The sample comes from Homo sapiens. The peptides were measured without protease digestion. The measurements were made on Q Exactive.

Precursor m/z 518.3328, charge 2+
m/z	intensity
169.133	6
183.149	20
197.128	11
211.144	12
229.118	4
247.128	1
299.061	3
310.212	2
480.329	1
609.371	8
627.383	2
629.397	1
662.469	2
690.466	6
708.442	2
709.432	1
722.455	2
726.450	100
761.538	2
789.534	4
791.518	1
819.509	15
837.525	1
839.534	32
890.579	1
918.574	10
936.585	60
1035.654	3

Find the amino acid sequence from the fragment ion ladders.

Precursor at m/z 518.3328 and 2+, hence neutral mass 1034.651 Da.

y ladder from the C-terminus, baseline water + proton = 19.018:
y2 247.128: +228.110 = a gap (could be D + L/I, or E + V, or M + P, in either order)
y? 629.397: +382.269 = a gap of unknown composition
y? 726.450: +97.053 = P
y? 839.534: +113.084 = L/I
y? 936.585: +97.051 = P
From the final y ion to the full peptide (MH+): 99.07 = V

b ions, from the N-terminus, starting at a proton (1.007):
b2 197.128: +196.121 = a gap (could be P + V, in either order)
b3 310.212: +113.084 = L/I
b? 789.534: +479.322 = a gap of unknown composition
b? 918.574: +129.040 = E
Beyond the last b ion, up to the whole peptide (MH+, less water): 99.07 = V

These singly charged ions give only part of the sequence: VPLP[382.269 Da]EV. Leu and Ile weigh the same, so both are written L.

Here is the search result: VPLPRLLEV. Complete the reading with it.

382.269 = RLL (calculated 382.269)
Calculated mass 1034.649 Da; observed 1034.651 Da.

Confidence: 0.99
Peak assignments: y2 at 247.13, y5 at 629.40, y6 at 726.45, y7 at 839.53, y8 at 936.59, b2 at 197.13, b3 at 310.21, b7 at 789.53, b8 at 918.57, y2-H2O at 229.12, y6-H2O at 708.44, a2 at 169.13, a7 at 761.54, a8 at 890.58, parent at 1035.65, int PL-CO at 183.15, int PL at 211.14, int LPRL at 480.33, int PRLLE at 609.37, int PLPRLL at 690.47